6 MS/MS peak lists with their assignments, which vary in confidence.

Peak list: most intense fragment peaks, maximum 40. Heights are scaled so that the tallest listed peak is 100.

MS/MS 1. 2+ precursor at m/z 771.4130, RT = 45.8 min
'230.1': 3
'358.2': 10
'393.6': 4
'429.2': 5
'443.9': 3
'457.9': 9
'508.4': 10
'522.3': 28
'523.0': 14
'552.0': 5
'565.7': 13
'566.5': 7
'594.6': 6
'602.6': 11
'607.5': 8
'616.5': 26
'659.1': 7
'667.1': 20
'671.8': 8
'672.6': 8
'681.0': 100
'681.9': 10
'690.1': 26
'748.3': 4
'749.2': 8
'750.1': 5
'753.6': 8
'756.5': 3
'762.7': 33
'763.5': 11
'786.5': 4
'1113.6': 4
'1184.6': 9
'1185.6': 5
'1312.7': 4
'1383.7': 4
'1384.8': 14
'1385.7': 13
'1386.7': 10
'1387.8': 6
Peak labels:
* 756.5 = y6
* 1184.6 = y8
* 358.2 = b1
* 429.2 = b2
* 786.5 = b3
* 457.9 = b4++
* 522.3 = b5++
* 565.7 = b6++
* 616.5 = b7++
* 681.0 = b8++
* 762.7 = precursor-H2O++
* 1185.6 = y8 isotope
Call: [TMT6plex]-QAK[TMT6plex]QESTEY
Confidence: 0.99
Matched intensity: 50% | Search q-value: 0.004 | Cleavage: one end was not made by the enzyme

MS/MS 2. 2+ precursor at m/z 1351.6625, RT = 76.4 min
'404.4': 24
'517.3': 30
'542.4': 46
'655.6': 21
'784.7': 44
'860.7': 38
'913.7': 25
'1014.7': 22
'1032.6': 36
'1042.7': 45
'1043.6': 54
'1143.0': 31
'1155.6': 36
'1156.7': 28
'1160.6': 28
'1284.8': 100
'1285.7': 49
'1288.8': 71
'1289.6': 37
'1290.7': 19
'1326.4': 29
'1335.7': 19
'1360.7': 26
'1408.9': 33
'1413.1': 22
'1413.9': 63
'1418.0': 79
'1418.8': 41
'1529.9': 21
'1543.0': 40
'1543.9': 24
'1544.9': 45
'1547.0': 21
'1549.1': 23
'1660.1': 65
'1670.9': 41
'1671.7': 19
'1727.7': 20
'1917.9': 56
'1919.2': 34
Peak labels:
* 404.4 = y3
* 517.3 = y4
* 860.7 = y7
* 1032.6 = y9
* 1160.6 = y10
* 1418.8 = y12
* 542.4 = b3
* 655.6 = b4
* 784.7 = b5
* 913.7 = b6
* 1042.7 = b7
* 1155.6 = b8
* 1284.8 = b9
* 1413.9 = b10
* 1543.0 = b11
* 1670.9 = b12
* 1727.7 = b13
* 1529.9 = y13-H2O
* 1014.7 = a7 or y9-H2O
* 1156.7 = b8 isotope
* 1285.7 = b9 isotope
* 1543.9 = b11 isotope
Call: [TMT6plex]-IAQLEEELEEEQGN[Deamidated]TELINDR
Confidence: 0.80
Other possibilities: [TMT6plex]-IAQLEEELEEEQGNTELIN[Deamidated]DR - 0.05
Same sequence; the site is what is uncertain.

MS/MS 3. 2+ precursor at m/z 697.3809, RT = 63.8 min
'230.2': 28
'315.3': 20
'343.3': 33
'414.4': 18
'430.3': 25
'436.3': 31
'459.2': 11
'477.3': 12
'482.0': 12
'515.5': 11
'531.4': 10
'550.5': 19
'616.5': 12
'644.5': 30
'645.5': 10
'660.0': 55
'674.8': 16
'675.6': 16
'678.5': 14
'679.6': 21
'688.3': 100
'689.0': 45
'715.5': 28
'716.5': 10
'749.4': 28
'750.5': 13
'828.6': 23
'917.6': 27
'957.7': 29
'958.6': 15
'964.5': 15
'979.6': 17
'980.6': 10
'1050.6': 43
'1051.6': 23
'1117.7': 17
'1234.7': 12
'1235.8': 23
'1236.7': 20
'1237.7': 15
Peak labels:
* 436.3 = y3
* 678.5 = y5
* 749.4 = y6
* 979.6 = y8
* 1050.6 = y9
* 343.3 = b1
* 414.4 = b2
* 515.5 = b3
* 644.5 = b4
* 715.5 = b5
* 828.6 = b6
* 957.7 = b7
* 315.3 = a1
* 616.5 = a4
* 688.3 = precursor-H2O++
* 645.5 = b4 isotope
* 716.5 = b5 isotope
* 750.5 = y6 isotope
* 958.6 = b7 isotope
* 980.6 = y8 isotope
* 1051.6 = y9 isotope
Call: [TMT6plex]-IATEAIENFR via the M+1 peak
Confidence: 0.85
Matched intensity: 56%

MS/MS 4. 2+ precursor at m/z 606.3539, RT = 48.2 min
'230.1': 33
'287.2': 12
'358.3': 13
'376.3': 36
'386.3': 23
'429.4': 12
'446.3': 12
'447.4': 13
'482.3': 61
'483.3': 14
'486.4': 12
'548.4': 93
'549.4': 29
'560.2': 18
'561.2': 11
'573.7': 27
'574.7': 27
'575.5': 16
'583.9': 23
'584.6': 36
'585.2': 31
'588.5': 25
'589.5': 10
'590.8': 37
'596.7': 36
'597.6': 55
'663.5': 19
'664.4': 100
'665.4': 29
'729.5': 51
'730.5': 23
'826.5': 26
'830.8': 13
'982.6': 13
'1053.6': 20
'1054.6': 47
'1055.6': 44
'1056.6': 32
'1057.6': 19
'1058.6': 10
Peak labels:
* 376.3 = y1
* 447.4 = y2
* 548.4 = y3
* 663.5 = y4
* 826.5 = y5
* 287.2 = b1
* 386.3 = b2
* 664.4 = b4
* 429.4 = y2-H2O
* 358.3 = a2 or y1-H2O
* 597.6 = precursor-H2O++
* 665.4 = b4 isotope
Call: [TMT6plex]-GVYDTAK[TMT6plex]
Confidence: 0.99
Matched intensity: 37% | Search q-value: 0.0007 | Cleavage: one end was not made by the enzyme

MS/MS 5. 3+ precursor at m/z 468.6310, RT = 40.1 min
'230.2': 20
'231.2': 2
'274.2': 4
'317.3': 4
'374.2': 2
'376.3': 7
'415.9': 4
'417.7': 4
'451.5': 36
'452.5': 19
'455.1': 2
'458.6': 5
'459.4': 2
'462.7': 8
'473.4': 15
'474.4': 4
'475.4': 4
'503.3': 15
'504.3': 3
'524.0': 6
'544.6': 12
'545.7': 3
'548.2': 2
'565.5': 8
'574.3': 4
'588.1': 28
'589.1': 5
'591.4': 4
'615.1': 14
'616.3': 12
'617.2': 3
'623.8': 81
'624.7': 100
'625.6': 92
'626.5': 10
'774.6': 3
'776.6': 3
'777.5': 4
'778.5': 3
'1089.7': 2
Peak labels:
* 376.3 = y1
* 473.4 = y2
* 415.9 = y3++
* 451.5 = y4++
* 544.6 = y6++
* 317.3 = b1
* 374.2 = b2
* 503.3 = b3
* 574.3 = b4
* 462.7 = precursor-H2O+++
* 474.4 = y2 isotope
* 504.3 = b3 isotope
Call: [TMT6plex]-SGEAK[TMT6plex]PK[TMT6plex]
Confidence: 0.90
Matched intensity: 21% | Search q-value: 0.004 | Cleavage: one end was not made by the enzyme

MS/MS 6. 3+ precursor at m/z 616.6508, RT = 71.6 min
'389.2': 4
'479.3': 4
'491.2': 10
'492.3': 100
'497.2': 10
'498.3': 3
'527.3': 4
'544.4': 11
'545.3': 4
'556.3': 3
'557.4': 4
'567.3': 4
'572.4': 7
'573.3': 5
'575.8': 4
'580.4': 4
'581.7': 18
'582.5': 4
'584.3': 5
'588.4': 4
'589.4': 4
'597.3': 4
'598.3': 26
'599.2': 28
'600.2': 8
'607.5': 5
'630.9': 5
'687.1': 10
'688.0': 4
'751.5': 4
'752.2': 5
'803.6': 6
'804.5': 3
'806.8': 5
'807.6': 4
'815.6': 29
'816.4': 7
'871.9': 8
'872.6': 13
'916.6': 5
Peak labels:
* 803.6 = b5
* 916.6 = b6
* 687.1 = b10++
* 751.5 = b11++
* 815.6 = b12++
* 572.4 = y5-NH3
* 804.5 = b5 isotope
Call: [TMT6plex]-ELTTEIDNNIEQIS
Confidence: 0.90
Matched intensity: 16% | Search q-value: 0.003 | Cleavage: one end was not made by the enzyme

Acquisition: Taxonomy: Homo sapiens. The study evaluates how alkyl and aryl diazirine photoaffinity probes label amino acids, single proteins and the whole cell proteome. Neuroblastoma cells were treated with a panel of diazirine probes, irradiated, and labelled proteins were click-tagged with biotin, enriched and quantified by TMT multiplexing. The protein sample was treated with trypsin for digestion. Fragmentation: CID; instrument: Orbitrap Fusion. MS2 resolution: low (0.5 m/z tolerance).